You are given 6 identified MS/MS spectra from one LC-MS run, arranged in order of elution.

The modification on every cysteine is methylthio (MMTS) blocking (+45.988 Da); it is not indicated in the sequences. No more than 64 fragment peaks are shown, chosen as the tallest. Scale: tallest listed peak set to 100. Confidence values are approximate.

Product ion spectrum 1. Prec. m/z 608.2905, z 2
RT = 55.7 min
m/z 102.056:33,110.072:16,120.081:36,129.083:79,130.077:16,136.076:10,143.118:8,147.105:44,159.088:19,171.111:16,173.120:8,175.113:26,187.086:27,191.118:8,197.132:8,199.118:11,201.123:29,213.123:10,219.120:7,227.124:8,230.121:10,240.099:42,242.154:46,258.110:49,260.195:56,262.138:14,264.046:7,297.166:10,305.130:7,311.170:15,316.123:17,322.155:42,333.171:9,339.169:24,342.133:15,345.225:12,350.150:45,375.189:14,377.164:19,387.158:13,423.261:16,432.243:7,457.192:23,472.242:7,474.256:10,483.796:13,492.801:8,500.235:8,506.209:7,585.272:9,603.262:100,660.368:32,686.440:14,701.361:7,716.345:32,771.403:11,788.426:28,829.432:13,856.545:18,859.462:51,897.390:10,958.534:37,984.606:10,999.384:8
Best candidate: AGEELLPEDDK [0.99]
Matched intensity: 25%
Observed mass: 1214.566 Da
Residues the ladder does not order: A1-E3, D10-K11
Ions assigned: 603.262: y5; 258.110: b3; 240.099: b3-H2O; 102.056: immonium E; 716.345: y6; 377.164: y3; 262.138: y2; 829.432: y7; 387.158: b4; 500.235: b5; 506.209: y4; 472.242: a5
Probable second peptide in the scan: EQVAQSVEGLR/2 at m/z 608.32, with 345.225: y3; 660.368: y6; 788.426: y7; 859.462: y8; 958.534: y9

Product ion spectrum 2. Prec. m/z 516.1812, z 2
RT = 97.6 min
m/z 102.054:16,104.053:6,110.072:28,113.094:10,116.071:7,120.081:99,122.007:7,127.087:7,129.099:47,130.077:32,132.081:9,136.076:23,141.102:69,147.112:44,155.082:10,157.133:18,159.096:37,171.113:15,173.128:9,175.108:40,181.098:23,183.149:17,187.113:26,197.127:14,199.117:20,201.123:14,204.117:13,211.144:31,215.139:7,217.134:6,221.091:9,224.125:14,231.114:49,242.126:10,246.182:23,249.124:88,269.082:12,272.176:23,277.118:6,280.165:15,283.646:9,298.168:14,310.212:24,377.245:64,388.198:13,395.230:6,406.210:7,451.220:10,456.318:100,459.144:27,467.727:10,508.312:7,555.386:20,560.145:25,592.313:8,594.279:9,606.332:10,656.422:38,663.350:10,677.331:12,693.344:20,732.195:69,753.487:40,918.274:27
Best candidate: IWGDCSCR [0.90]
Matched intensity: 9%
Observed mass: 1030.348 Da
Residues the ladder does not order: G3-D4, C5-R8
Ions assigned: 732.195: y6; 918.274: y7; 560.145: y4; 272.176: a2

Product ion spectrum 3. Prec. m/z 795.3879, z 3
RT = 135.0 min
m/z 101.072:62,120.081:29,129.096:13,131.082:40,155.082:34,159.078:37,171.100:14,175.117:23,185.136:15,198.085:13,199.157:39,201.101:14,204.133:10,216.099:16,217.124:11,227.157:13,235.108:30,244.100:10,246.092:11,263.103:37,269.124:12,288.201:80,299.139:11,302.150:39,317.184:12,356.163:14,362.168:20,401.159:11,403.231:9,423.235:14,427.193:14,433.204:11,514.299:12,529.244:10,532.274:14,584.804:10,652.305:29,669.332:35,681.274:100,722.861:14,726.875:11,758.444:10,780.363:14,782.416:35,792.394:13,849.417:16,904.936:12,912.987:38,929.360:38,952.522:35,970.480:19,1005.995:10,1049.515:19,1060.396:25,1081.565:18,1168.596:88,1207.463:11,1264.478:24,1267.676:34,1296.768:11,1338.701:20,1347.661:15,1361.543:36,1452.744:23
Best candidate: SAQSALENMNAVSEGILHEDLR [0.99]
Matched intensity: 47%
Observed mass: 2383.142 Da
Residues the ladder does not order: S1-A2, L6-E7, A11-V12, G15-I16
Ions assigned: 1168.596: y10; 288.201: y2; 101.072: immonium Q; 131.082: a2; 159.078: b2; 952.522: y8; 669.332: y5; 782.416: y6; 652.305: y5-NH3; 175.117: y1; 1452.744: y13; 1338.701: y12; 970.480: y17^2; 1049.515: y19^2; 1081.565: y9; 849.417: y15^2; 216.099: internal-QS; 532.274: y4; 427.193: b5-H2O; 792.394: y14^2; 269.124: b3-H2O; 904.936: y16-H2O^2; 726.875: y13^2; 246.092: internal-NM; 584.804: y10^2; 1005.995: y18^2; 403.231: y3
Probable second peptide in the scan: IIPGFMCQGGDFTR/2 at m/z 794.36, with 423.235: y3; 780.363: y7; 929.360: y8; 1060.396: y9; 1207.463: y10; 1361.543: y12

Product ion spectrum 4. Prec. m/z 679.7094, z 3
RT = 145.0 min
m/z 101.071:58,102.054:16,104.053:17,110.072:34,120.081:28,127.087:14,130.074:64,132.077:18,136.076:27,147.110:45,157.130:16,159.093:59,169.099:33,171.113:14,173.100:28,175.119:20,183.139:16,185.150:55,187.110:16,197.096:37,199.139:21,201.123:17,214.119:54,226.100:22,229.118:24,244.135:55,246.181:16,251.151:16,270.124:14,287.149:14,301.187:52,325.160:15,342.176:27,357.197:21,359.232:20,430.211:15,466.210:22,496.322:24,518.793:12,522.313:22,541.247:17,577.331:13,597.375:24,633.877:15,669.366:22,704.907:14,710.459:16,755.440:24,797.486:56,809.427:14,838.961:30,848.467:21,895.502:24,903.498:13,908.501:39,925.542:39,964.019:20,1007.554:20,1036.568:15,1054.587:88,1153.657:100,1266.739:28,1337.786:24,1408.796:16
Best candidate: VNQWTAAIVEQSLTHLVK [0.99]
Matched intensity: 51%
Organism: Gallus gallus
Observed mass: 2036.106 Da
Residues the ladder does not order: V1-N2, H15-L16
Ions assigned: 1153.657: y10; 1054.587: y9; 159.093: immonium W; 101.071: immonium Q; 797.486: y7; 214.119: b2; 147.110: y1; 925.542: y8; 110.072: immonium H; 1266.739: y11; 342.176: b3; 496.322: y4; 597.375: y5; 1337.786: y12; 229.118: internal-VE; 755.440: y14^2; 848.467: y15^2; 201.123: internal-SL; 102.054: immonium E; 246.181: y2; 1408.796: y13; 251.151: internal-HL; 710.459: y6; 633.877: y11^2; 1036.568: y9-H2O; 704.907: y13^2; 903.498: y16-H2O^2; 577.331: y10^2; 518.793: y9-H2O^2

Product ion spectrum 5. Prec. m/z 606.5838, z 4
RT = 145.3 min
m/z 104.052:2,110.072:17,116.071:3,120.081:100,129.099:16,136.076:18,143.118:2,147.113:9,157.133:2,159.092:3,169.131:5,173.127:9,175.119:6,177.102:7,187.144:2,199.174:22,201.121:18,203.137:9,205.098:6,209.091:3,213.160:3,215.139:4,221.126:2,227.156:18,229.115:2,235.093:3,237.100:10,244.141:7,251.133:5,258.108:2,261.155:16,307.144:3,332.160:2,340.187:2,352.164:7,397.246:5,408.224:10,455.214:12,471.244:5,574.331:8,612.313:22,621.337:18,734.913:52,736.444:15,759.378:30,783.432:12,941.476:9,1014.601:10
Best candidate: LLSTIHVLHPEIDPVFGFFNK [0.90]
Matched intensity: 64%
Organism: Gallus gallus
Observed mass: 2422.306 Da
Residues the ladder does not order: L1-H9, P10-D13, G17-F18
Ions assigned: 120.081: immonium F; 734.913: b13^2; 759.378: y6; 612.313: y5; 201.121: internal-LS; 110.072: immonium H; 261.155: y2; 455.214: internal-PEID; 783.432: b14^2; 1014.601: b9; 408.224: y3; 173.127: internal-LS-CO; 147.113: y1; 177.102: internal-FG-CO; 352.164: internal-FGF; 205.098: internal-FG; 397.246: b4-H2O; 215.139: internal-TI; 213.160: internal-VL; 340.187: internal-PEI; 187.144: internal-TI-CO

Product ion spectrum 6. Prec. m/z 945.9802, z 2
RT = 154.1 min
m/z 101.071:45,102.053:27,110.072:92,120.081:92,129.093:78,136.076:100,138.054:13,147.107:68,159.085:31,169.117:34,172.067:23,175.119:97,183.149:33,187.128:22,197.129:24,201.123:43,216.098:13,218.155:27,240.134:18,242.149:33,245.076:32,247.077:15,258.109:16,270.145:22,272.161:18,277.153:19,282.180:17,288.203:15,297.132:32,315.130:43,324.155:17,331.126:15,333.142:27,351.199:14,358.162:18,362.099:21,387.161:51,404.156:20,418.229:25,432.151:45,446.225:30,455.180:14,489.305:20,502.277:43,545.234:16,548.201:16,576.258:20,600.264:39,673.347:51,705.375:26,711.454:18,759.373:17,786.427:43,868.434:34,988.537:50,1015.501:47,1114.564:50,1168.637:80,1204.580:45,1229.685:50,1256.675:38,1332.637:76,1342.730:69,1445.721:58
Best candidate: SSTGILSMVFYTDSAIAK [0.90]
Matched intensity: 30%
Organism: Gallus gallus
Observed mass: 1889.946 Da
Residues the ladder does not order: S1-G4, S7-M8, T12-D13, S14-K18
Ions assigned: 136.076: immonium Y; 120.081: immonium F; 1332.637: y12; 1445.721: y13; 1114.564: y10; 1015.501: y9; 201.123: y2-NH3; 315.130: b4-H2O; 868.434: y8; 446.225: b5; 333.142: b4; 705.375: y7; 418.229: a5; 489.305: y5; 759.373: b8-H2O; 258.109: b3-H2O

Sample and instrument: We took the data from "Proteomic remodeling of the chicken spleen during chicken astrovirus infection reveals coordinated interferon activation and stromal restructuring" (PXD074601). The sample was sourced from Gallus gallus. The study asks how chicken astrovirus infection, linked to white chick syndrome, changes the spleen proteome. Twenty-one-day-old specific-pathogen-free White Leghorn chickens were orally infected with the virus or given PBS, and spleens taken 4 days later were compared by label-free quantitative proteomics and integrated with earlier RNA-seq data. The proteins had been digested by trypsin. Measurements were performed with Q Exactive as the instrument.